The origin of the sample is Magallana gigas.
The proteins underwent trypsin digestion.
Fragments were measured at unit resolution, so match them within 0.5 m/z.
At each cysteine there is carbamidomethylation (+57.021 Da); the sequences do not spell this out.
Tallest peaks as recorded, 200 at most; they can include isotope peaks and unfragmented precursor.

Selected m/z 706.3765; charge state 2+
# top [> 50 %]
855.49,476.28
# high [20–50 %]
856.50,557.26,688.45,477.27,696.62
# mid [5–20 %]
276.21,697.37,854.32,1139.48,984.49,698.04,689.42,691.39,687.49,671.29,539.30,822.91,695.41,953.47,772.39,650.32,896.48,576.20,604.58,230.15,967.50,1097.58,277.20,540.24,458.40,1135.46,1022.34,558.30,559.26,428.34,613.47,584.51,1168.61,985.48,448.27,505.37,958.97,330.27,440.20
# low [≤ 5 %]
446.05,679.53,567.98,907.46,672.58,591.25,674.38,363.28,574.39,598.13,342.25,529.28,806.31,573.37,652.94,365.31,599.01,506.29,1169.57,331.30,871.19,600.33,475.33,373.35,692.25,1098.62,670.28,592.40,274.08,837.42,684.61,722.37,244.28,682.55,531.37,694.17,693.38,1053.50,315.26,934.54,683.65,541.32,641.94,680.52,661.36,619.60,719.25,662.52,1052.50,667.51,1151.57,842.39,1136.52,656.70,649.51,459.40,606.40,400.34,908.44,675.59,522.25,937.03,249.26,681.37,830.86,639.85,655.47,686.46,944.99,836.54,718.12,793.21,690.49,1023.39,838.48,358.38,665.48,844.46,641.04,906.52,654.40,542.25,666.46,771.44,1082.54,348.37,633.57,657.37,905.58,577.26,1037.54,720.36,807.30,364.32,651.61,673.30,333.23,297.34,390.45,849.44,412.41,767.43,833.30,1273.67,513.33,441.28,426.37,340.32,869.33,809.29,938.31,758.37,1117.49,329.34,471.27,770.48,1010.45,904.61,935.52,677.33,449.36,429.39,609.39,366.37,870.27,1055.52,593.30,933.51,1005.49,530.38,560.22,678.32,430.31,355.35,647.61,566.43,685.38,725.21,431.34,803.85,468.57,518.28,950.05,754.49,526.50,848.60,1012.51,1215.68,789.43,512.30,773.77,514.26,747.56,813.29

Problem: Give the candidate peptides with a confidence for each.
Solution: VSQLEPSAENLPK (99%)

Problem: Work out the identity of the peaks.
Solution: 244.28 = y2, 315.26 = b3, 529.28 = a5, 539.30 = b5-H2O, 557.26 = b5, 558.30 = b5+i, 600.33 = y5, 671.29 = y6, 697.37 = prec-H2O^2, 837.42 = y8-H2O, 855.49 = y8, 856.50 = y8+i, 984.49 = y9, 985.48 = y9+i, 1097.58 = y10, 1098.62 = y10+i, 1151.57 = b11-NH3, 1168.61 = b11, 1169.57 = b11+i

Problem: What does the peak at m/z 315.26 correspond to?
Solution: m/z 315.26 is due to b3, that is, the first 3 residues (VSQ), charge 1+.

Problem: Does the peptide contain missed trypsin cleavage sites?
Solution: No.